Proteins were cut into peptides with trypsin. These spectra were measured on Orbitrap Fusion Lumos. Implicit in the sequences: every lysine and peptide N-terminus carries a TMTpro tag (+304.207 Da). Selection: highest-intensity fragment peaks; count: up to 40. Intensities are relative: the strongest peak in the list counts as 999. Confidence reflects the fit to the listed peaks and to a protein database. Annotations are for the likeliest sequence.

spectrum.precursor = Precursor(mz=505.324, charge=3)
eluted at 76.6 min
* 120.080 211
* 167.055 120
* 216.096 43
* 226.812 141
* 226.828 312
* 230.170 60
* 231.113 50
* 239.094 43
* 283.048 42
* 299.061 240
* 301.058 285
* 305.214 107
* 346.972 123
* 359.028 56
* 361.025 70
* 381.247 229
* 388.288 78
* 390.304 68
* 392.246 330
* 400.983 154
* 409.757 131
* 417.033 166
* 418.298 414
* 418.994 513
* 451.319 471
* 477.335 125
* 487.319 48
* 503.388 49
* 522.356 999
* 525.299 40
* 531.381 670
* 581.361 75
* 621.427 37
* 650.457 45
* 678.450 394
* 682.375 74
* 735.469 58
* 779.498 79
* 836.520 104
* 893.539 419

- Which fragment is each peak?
  451.319: y(1), 522.356: y(2), 621.427: y(3), 735.469: y(5), 418.298: b(1), 531.381: b(2), 678.450: b(3), 779.498: b(4), 836.520: b(5), 893.539: b(6), 409.757: y(6)-H2O²⁺, 390.304: a(1), 503.388: a(2), 650.457: a(3), 216.096: int(TGG), 120.080: immonium F, 305.214: intact tag

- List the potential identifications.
  LIFTGGVAK
Chance of being right: 99%
Not ruled out: nothing close